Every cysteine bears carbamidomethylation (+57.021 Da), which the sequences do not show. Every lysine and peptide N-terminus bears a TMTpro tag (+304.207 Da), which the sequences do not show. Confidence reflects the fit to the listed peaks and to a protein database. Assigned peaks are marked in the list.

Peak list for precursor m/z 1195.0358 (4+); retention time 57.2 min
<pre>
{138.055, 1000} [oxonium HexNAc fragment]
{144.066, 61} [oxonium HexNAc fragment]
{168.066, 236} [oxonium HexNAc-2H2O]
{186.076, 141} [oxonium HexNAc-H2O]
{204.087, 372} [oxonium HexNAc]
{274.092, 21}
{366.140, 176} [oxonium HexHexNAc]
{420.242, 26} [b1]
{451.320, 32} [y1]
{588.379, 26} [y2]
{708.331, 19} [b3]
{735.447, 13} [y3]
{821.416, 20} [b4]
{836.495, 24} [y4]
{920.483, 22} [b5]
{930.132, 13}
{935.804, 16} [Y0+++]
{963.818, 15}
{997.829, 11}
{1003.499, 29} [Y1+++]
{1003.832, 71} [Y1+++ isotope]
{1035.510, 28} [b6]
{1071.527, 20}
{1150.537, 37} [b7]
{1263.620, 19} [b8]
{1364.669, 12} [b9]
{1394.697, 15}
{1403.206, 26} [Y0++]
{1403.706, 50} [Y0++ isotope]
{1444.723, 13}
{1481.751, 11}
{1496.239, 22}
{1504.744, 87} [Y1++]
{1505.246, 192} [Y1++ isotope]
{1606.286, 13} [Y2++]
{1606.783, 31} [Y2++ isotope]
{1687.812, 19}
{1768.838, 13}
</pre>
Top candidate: DQCIVDDITYNVNDTFHK with an N-glycan of about 1972 Da, composition not settled
Reliability: 90%
Other candidates: nothing close
Observed mass: 4776.114 Da

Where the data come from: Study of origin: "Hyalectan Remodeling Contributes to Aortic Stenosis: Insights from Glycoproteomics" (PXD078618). Origin (species): Homo sapiens. Glycoproteomic profiling of human aortic valve leaflets to study extracellular matrix and proteoglycan (hyalectan) remodeling in calcific aortic valve disease. Control valves from transplant donors were compared with noncalcified and calcified regions of diseased valves, multiplexed by TMTpro labelling with a pooled reference channel. Recorded for this sample: material: aortic valve leaflet; extract: guanidine HCl extract, glycopeptide enriched (HILIC-Z); multiplexed groups: control valve, noncalcified and calcified regions of diseased valve, pooled reference. The peptides come from proteins digested with trypsin. These are HCD spectra acquired on Orbitrap Ascend.